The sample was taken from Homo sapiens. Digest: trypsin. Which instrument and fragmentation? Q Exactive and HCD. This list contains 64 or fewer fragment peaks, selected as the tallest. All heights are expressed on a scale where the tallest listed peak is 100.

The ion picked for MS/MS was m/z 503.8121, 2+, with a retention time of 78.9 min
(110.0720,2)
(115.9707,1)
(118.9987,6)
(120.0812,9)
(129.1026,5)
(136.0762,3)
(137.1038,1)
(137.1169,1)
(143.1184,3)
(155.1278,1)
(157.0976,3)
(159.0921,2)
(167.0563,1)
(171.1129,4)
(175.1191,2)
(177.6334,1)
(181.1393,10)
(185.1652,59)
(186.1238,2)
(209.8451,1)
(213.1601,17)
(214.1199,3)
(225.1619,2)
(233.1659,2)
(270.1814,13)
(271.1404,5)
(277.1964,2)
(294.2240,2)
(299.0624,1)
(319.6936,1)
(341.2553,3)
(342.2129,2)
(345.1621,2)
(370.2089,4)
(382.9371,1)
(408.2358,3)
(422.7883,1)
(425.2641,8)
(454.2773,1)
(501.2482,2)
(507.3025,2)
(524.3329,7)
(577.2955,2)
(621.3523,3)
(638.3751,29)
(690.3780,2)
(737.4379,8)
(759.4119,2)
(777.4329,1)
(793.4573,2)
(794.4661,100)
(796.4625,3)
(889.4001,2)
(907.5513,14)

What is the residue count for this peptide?
Number of residues: 9.

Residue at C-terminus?
R (arginine).

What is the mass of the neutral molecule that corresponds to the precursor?
Result 1005.610 Da; calc: (m/z − 1.00728) × 2.

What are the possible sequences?
VLGVNVMLR[Label:13C(6)] (confidence 99%)

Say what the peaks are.
| m/z | ion |
|---|---|
| 794.4661 | y7 |
| 185.1652 | a2 |
| 638.3751 | y5 |
| 213.1601 | b2 |
| 907.5513 | y8 |
| 270.1814 | b3 |
| 181.1393 | y1 |
| 737.4379 | y6 |
| 425.2641 | y3 |
| 524.3329 | y4 |
| 271.1404 | internal-GVN |
| 129.1026 | internal-GV-CO |
| 370.2089 | internal-GVNV |
| 171.1129 | internal-LG |
| 143.1184 | internal-LG-CO |
| 408.2358 | y3-NH3 |
| 621.3523 | y5-NH3 |
| 214.1199 | internal-VN |
| 157.0976 | internal-GV |
| 186.1238 | internal-VN-CO |
| 294.2240 | y2 |
| 277.1964 | y2-NH3 |
| 507.3025 | y4-NH3 |
| 345.1621 | internal-NVM |
| 777.4329 | y7-NH3 |
| 454.2773 | y8++ |
| 319.6936 | y5++ |

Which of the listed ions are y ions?
y1, y2, y3, y4, y5, y6, y7 and y8.